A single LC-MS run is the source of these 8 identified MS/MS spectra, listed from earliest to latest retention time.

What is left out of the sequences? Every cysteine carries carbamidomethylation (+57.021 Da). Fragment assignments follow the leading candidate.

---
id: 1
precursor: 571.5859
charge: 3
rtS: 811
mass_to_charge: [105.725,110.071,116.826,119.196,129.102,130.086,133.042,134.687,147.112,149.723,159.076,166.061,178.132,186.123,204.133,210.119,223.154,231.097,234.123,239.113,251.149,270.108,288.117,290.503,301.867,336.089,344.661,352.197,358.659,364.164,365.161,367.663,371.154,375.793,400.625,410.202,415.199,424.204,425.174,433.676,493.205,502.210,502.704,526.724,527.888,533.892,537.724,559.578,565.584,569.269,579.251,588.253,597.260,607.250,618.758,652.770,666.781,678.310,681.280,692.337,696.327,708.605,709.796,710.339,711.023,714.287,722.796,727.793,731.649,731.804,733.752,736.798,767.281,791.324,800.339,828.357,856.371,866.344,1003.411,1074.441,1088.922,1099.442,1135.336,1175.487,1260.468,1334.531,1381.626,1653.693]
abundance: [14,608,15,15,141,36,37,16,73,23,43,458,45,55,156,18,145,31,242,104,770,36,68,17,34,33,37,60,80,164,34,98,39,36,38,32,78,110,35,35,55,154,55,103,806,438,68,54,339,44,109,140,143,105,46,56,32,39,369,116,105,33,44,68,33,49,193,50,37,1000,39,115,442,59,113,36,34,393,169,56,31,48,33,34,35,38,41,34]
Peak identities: 147.11 [y(1) +K] | 204.13 [y(2) +G] | 364.16 [y(3) +C] | 493.21 [y(4) +E] | 607.25 [y(5) +N] | 767.28 [y(6) +C] | 866.34 [y(7) +V] | 433.68 [y(7)^2+] | 1003.41 [y(8) +H] | 502.21 [y(8)^2+] | 1074.44 [y(9) +A] | 537.72 [y(9)^2+] | 1175.49 [y(10) +T] | 588.25 [y(10)^2+] | 652.77 [y(11)^2+ +E] | 681.28 [y(12)^2+ +G] | 731.80 [y(13)^2+ +T] | 800.34 [y(14)^2+ +H] | 533.89 [y(14)^3+] | 251.15 [b(2) +IH] | 352.20 [b(3) +T] | 710.34 [b(7)] | 424.20 [b(8)^2+ +H] | 129.10 [y(1)-18] | 130.09 [y(1)-17] | 186.12 [y(2)-18] | 579.25 [y(10)-18^2+] | 722.80 [y(13)-18^2+] | 791.32 [y(14)-18^2+] | 692.34 [b(7)-18] | 415.20 [b(8)-18^2+] | 666.78 [b(12)-17^2+] | 223.15 [a(2)] | 565.58 [prec-18^3+] | 159.08 [int TG] | 231.10 [int ET] | 239.11 [int HT] | 270.11 [int TGE-18] | 288.12 [int TGE] | 425.17 [int HTGE] | 110.07 [imm H] | 133.04 [imm C(cam)]
Peptide: IHTGETAHVCNECGK [0.99]
Precursor neutral mass: 1711.736 Da

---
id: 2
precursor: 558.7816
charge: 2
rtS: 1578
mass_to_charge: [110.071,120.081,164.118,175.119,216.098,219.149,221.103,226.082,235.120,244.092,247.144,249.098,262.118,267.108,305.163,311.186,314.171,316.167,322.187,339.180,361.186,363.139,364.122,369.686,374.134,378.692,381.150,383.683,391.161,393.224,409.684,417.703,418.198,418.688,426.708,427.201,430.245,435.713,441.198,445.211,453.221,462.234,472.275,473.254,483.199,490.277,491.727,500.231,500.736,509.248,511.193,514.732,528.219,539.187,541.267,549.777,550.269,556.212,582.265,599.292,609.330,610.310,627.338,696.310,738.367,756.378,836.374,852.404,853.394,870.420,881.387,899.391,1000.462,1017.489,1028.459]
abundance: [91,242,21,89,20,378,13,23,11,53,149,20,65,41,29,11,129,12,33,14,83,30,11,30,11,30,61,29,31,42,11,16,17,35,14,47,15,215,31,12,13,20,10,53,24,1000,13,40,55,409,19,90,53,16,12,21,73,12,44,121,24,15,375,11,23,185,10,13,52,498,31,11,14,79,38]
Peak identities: 175.12 [y(1) +R] | 322.19 [y(2) +F] | 393.22 [y(3) +A] | 490.28 [y(4) +P] | 627.34 [y(5) +H] | 314.17 [y(5)^2+] | 756.38 [y(6) +E] | 378.69 [y(6)^2+] | 870.42 [y(7) +N] | 435.71 [y(7)^2+] | 1017.49 [y(8) +F] | 509.25 [y(8)^2+] | 247.14 [b(2) +VF] | 361.19 [b(3) +N] | 305.16 [y(2)-17] | 473.25 [y(4)-17] | 610.31 [y(5)-17] | 738.37 [y(6)-18] | 369.69 [y(6)-18^2+] | 852.40 [y(7)-18] | 853.39 [y(7)-17] | 426.71 [y(7)-18^2+] | 427.20 [y(7)-17^2+] | 1000.46 [y(8)-17] | 500.74 [y(8)-17^2+] | 219.15 [a(2)] | 549.78 [prec-18^2+] | 550.27 [prec-17^2+] | 216.10 [int NE-28] | 226.08 [int NE-18] | 235.12 [int HP] | 244.09 [int NE] | 249.10 [int EH-18] | 262.12 [int FN] | 267.11 [int EH] | 316.17 [int PAF] | 363.14 [int NEH-18] | 381.15 [int NEH] | 391.16 [int FNE] | 453.22 [int HPAF] | 528.22 [int FNEH] | 110.07 [imm H] | 120.08 [imm F]
Peptide: VFNEHPAFR [0.99]
Precursor neutral mass: 1115.549 Da

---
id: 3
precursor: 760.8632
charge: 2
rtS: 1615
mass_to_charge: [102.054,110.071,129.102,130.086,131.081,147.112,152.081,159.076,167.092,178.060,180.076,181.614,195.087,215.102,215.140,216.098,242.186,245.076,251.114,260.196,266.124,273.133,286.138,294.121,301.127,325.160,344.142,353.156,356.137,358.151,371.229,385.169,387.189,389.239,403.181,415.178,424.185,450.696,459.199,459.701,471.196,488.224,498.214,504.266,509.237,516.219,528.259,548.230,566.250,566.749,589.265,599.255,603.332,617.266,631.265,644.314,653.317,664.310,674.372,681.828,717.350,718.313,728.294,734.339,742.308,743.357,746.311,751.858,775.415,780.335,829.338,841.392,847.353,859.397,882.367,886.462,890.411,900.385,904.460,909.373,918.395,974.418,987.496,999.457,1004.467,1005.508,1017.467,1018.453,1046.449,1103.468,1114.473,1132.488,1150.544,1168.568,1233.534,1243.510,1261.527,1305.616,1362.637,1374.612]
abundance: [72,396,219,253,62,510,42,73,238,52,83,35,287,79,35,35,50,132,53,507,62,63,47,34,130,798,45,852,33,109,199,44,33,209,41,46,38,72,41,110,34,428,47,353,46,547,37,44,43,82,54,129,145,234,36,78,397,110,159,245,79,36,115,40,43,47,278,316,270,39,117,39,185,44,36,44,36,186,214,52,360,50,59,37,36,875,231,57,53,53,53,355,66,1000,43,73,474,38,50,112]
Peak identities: 147.11 [y(1) +K] | 260.20 [y(2) +I] | 389.24 [y(3) +E] | 504.27 [y(4) +D] | 603.33 [y(5) +V] | 674.37 [y(6) +A] | 775.42 [y(7) +T] | 904.46 [y(8) +E] | 1005.51 [y(9) +T] | 1168.57 [y(10) +Y] | 1305.62 [y(11) +H] | 653.32 [y(11)^2+] | 1362.64 [y(12) +G] | 681.83 [y(12)^2+] | 717.35 [y(13)^2+ +A] | 159.08 [b(2) +SA] | 216.10 [b(3) +G] | 353.16 [b(4) +H] | 516.22 [b(5) +Y] | 617.27 [b(6) +T] | 746.31 [b(7) +E] | 847.35 [b(8) +T] | 424.19 [b(8)^2+] | 918.40 [b(9) +A] | 459.70 [b(9)^2+] | 1017.47 [b(10) +V] | 509.24 [b(10)^2+] | 1132.49 [b(11) +D] | 566.75 [b(11)^2+] | 1261.53 [b(12) +E] | 631.27 [b(12)^2+] | 1374.61 [b(13) +I] | 129.10 [y(1)-18] | 130.09 [y(1)-17] | 242.19 [y(2)-18] | 371.23 [y(3)-18] | 987.50 [y(9)-18] | 644.31 [y(11)-18^2+] | 498.21 [b(5)-18] | 599.26 [b(6)-18] | 728.29 [b(7)-18] | 829.34 [b(8)-18] | 415.18 [b(8)-18^2+] | 900.39 [b(9)-18] | 450.70 [b(9)-18^2+] | 999.46 [b(10)-18] | 1114.47 [b(11)-18] | 1243.51 [b(12)-18] | 131.08 [a(2)] | 325.16 [a(4)] | 488.22 [a(5)] | 718.31 [a(7)] | 1233.53 [a(12)] | 751.86 [prec-18^2+] | 167.09 [int GH-28] | 195.09 [int GH] | 215.10 [int VD] | 245.08 [int DE] | 266.12 [int AGH] | 273.13 [int HY-28] | 286.14 [int AVD] | 301.13 [int HY] | 344.14 [int VDE] | 358.15 [int GHY] | 387.19 [int TAVD] | 403.18 [int TETA] | 459.20 [int GHYT] | 102.05 [imm E] | 110.07 [imm H]
Peptide: SAGHYTETAVDEIK [0.99]
Precursor neutral mass: 1519.712 Da

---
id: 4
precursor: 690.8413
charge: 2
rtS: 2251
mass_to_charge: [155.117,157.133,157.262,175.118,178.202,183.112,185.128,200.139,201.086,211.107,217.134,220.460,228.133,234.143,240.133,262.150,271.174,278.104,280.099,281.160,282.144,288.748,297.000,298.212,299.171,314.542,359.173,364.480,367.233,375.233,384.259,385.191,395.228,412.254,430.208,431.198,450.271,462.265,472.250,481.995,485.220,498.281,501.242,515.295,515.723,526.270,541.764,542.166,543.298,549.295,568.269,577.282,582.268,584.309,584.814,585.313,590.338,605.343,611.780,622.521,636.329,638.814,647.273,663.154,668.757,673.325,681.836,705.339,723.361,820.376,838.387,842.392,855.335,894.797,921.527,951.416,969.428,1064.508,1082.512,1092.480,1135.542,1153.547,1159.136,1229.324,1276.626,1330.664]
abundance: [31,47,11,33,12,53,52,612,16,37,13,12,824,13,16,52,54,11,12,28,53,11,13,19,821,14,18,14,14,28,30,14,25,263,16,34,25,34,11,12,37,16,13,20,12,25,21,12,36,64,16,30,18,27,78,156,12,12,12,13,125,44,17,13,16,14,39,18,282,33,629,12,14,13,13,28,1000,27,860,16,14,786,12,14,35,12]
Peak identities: 175.12 [y(1) +R] | 262.15 [y(2) +S] | 375.23 [y(3) +L] | 462.27 [y(4) +S] | 549.30 [y(5) +S] | 636.33 [y(6) +S] | 723.36 [y(7) +S] | 838.39 [y(8) +D] | 969.43 [y(9) +M] | 485.22 [y(9)^2+] | 1082.51 [y(10) +L] | 541.76 [y(10)^2+] | 1153.55 [y(11) +A] | 577.28 [y(11)^2+] | 228.13 [b(2) +NL] | 299.17 [b(3) +A] | 412.25 [b(4) +L] | 543.30 [b(5) +M] | 820.38 [y(8)-18] | 951.42 [y(9)-18] | 1064.51 [y(10)-18] | 1135.54 [y(11)-18] | 568.27 [y(11)-18^2+] | 211.11 [b(2)-17] | 281.16 [b(3)-18] | 282.14 [b(3)-17] | 395.23 [b(4)-17] | 526.27 [b(5)-17] | 200.14 [a(2)] | 271.17 [a(3)] | 384.26 [a(4)] | 681.84 [prec-18^2+] | 157.13 [int LA-28] | 185.13 [int LA] | 298.21 [int LAL] | 431.20 [int ALMD]
Peptide: NLALMDSSSSLSR [0.99]
Precursor neutral mass: 1379.668 Da

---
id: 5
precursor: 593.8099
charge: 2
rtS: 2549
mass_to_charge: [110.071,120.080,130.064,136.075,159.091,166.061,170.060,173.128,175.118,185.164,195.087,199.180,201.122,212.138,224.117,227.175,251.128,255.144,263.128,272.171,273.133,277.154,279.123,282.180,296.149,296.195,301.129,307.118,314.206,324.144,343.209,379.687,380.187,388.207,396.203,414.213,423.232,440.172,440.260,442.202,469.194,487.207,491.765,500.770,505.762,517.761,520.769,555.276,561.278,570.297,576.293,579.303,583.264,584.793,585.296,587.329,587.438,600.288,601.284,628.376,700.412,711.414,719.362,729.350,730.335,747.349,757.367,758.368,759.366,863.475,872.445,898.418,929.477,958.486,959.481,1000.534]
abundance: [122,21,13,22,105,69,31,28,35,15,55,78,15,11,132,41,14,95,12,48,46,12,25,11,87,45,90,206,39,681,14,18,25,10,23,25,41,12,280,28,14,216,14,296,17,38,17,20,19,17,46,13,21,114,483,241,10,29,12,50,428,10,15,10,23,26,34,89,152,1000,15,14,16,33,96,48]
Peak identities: 175.12 [y(1) +R] | 272.17 [y(2) +P] | 343.21 [y(3) +A] | 440.26 [y(4) +P] | 587.33 [y(5) +F] | 700.41 [y(6) +L] | 863.48 [y(7) +Y] | 1000.53 [y(8) +H] | 500.77 [y(8)^2+] | 324.14 [b(2) +WH] | 487.21 [b(3) +Y] | 600.29 [b(4) +L] | 255.14 [y(2)-17] | 423.23 [y(4)-17] | 570.30 [y(5)-17] | 469.19 [b(3)-18] | 729.35 [b(5)-18] | 296.15 [a(2)] | 585.30 [prec-17^2+] | 273.13 [int HY-28] | 277.15 [int YL] | 301.13 [int HY] | 414.21 [int HYL] | 561.28 [int HYLF] | 110.07 [imm H] | 120.08 [imm F] | 136.08 [imm Y] | 159.09 [imm W]
Peptide: WHYLFPAPR [0.99]
Precursor neutral mass: 1185.605 Da

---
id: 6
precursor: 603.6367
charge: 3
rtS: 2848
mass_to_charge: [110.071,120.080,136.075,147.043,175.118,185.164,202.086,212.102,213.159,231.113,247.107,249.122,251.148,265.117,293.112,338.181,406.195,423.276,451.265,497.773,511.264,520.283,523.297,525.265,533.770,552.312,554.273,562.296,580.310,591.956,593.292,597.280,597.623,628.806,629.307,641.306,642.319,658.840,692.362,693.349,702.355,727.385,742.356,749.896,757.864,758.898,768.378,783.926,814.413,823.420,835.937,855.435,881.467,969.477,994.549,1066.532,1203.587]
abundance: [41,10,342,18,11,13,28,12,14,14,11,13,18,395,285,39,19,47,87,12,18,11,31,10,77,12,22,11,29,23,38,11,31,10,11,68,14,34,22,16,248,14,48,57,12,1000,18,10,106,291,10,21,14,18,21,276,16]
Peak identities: 175.12 [y(1) +R] | 554.27 [y(4) +MTF] | 641.31 [y(5) +S] | 742.36 [y(6) +T] | 855.44 [y(7) +L] | 969.48 [y(8) +N] | 1066.53 [y(9) +P] | 533.77 [y(9)^2+] | 1203.59 [y(10) +H] | 658.84 [y(11)^2+ +L] | 702.36 [y(12)^2+ +S] | 758.90 [y(13)^2+ +L] | 823.42 [y(14)^2+ +E] | 293.11 [b(2) +YE] | 406.20 [b(3) +L] | 593.29 [y(10)-18^2+] | 693.35 [y(12)-18^2+] | 749.90 [y(13)-18^2+] | 814.41 [y(14)-18^2+] | 265.12 [a(2)] | 212.10 [int PN] | 231.11 [int TF-18] | 249.12 [int TF] | 251.15 [int LH] | 338.18 [int SLH] | 451.27 [int LSLH] | 110.07 [imm H] | 120.08 [imm F] | 136.08 [imm Y]
Peptide: YELSLHPNLTSMTFR [0.99]
Precursor neutral mass: 1807.888 Da
Probable co-eluting peptide: LVLLNMPGPPR (2+), giving 213.16 [b(2)] | 523.30 [y(5)] | 768.38 [y(7)] | 881.47 [y(8)] | 994.55 [y(9)]

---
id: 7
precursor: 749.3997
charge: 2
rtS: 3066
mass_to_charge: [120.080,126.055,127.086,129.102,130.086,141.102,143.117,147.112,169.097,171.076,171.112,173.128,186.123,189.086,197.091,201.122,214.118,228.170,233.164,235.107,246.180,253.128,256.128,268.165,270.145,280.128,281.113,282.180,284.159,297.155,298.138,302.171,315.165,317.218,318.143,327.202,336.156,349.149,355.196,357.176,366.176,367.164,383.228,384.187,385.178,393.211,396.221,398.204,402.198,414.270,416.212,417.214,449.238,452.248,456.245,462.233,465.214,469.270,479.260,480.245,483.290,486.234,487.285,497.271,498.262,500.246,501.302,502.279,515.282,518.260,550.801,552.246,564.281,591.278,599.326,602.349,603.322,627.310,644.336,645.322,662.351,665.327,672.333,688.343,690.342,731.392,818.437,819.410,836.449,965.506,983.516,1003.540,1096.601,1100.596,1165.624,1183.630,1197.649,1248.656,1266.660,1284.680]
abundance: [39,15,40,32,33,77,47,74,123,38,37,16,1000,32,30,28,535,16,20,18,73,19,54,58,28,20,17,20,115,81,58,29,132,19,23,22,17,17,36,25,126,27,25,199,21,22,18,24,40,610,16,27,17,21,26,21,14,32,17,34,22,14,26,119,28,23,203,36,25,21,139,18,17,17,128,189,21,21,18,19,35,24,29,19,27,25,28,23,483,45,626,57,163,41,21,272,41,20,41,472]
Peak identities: 147.11 [y(1) +K] | 246.18 [y(2) +V] | 317.22 [y(3) +A] | 414.27 [y(4) +P] | 501.30 [y(5) +S] | 602.35 [y(6) +T] | 836.45 [y(8) +SF] | 983.52 [y(9) +F] | 1096.60 [y(10) +L] | 1183.63 [y(11) +S] | 1284.68 [y(12) +T] | 214.12 [b(2) +NV] | 315.17 [b(3) +T] | 402.20 [b(4) +S] | 515.28 [b(5) +L] | 662.35 [b(6) +F] | 129.10 [y(1)-18] | 130.09 [y(1)-17] | 228.17 [y(2)-18] | 483.29 [y(5)-18] | 818.44 [y(8)-18] | 965.51 [y(9)-18] | 1165.62 [y(11)-18] | 1266.66 [y(12)-18] | 197.09 [b(2)-17] | 297.16 [b(3)-18] | 298.14 [b(3)-17] | 384.19 [b(4)-18] | 497.27 [b(5)-18] | 644.34 [b(6)-18] | 645.32 [b(6)-17] | 186.12 [a(2)] | 487.29 [a(5)] | 141.10 [int PA-28] | 143.12 [int AV-28] | 169.10 [int PA] | 171.08 [int TS-18] | 171.11 [int AV] | 173.13 [int VT-28] | 189.09 [int TS] | 201.12 [int VT] | 235.11 [int FS] | 256.13 [int SPA] | 268.17 [int PAV] | 284.16 [int TSL-18] | 302.17 [int TSL] | 318.14 [int SFT-18] | 336.16 [int SFT] | 355.20 [int SPAV] | 357.18 [int TSPA] | 449.24 [int TSLF] | 120.08 [imm F]
Peptide: NVTSLFSFTSPAVK [0.99]
Precursor neutral mass: 1496.785 Da

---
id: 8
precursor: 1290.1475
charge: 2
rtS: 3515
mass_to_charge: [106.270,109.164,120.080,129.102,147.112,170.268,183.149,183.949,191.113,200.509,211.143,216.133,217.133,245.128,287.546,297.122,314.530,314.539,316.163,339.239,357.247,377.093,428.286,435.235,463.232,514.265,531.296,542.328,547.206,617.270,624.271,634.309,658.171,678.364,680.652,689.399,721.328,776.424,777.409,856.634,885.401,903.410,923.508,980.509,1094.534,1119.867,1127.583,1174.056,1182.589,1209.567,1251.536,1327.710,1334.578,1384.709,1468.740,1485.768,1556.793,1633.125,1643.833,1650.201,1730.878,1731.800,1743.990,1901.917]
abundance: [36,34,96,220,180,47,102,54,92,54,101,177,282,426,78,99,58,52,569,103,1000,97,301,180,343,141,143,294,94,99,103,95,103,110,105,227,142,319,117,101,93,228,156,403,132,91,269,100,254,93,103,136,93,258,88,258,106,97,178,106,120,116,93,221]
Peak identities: 147.11 [y(1) +K] | 357.25 [y(3) +PL] | 428.29 [y(4) +A] | 542.33 [y(5) +N] | 689.40 [y(6) +F] | 776.42 [y(7) +S] | 923.51 [y(8) +F] | 980.51 [y(9) +G] | 1127.58 [y(10) +F] | 1327.71 [y(12) +SL] | 1384.71 [y(13) +G] | 1485.77 [y(14) +T] | 1556.79 [y(15) +A] | 1643.83 [y(16) +S] | 1730.88 [y(17) +S] | 1901.92 [y(19) +GN] | 1182.59 [y(23)^2+] | 216.13 [b(2) +SK] | 531.30 [b(5) +PFA] | 678.36 [b(6) +F] | 1094.53 [b(11)] | 129.10 [y(1)-18] | 339.24 [y(3)-18] | 1468.74 [y(14)-17] | 1174.06 [y(23)-17^2+] | 514.27 [b(5)-17] | 183.15 [int PL-28] | 211.14 [int PL] | 217.13 [int PF-28] | 245.13 [int PF] | 316.16 [int PFA] | 463.23 [int PFAF] | 120.08 [imm F]
Peptide: SKPFAFGNSSATGSLFGFSFNAPLK [0.99]
Precursor neutral mass: 2578.280 Da

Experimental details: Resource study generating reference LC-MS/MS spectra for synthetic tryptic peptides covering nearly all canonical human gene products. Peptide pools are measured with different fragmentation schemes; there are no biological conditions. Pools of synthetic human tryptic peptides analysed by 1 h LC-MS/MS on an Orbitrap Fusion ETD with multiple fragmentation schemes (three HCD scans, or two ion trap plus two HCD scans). Sample conditions: run type: standard. Fragmentation method: HCD. Source: synthetic peptides.